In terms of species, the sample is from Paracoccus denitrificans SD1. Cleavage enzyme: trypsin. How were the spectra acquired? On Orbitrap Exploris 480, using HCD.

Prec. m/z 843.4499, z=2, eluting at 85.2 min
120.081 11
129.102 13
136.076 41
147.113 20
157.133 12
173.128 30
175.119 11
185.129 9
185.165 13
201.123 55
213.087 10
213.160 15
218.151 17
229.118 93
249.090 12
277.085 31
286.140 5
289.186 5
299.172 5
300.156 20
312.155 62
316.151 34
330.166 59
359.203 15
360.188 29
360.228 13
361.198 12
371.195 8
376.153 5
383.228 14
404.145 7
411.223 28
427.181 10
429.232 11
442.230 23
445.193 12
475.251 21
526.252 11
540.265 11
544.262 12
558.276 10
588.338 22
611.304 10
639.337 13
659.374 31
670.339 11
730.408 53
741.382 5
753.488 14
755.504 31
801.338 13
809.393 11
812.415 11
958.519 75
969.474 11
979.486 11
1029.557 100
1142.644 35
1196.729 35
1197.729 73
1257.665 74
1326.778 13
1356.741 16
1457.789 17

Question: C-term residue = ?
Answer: K (lysine).

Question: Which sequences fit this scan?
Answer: {"VETVDLADIAALDAAAK": "99%"}

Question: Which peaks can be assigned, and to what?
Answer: 1029.557 -> y11; 229.118 -> b2; 958.519 -> y10; 1257.665 -> y13; 312.155 -> b3-H2O; 330.166 -> b3; 201.123 -> a2; 730.408 -> y8; 1142.644 -> y12; 316.151 -> int TVD; 659.374 -> y7; 411.223 -> b4-H2O; 588.338 -> y6; 475.251 -> y5; 300.156 -> int DLA; 147.113 -> y1; 1457.789 -> y15; 218.151 -> y2; 1356.741 -> y14; 639.337 -> b6-H2O; 129.102 -> y1-H2O; 360.228 -> y4; 157.133 -> int LA-CO; 544.262 -> b5; 445.193 -> int ETVD; 429.232 -> b4; 526.252 -> b5-H2O; 185.129 -> int LA; 371.195 -> int ADIA; 289.186 -> y3

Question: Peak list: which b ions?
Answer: b2, b3, b4 and b5.

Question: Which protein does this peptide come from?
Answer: Short-chain dehydrogenase/reductase SDR (Pden_4932, A1BBU8), residues 62 to 78.

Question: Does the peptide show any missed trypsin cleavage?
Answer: The peptide contains none.

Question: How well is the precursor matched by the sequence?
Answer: From the calculated m/z, 843.4514, an error of -1.8 ppm follows.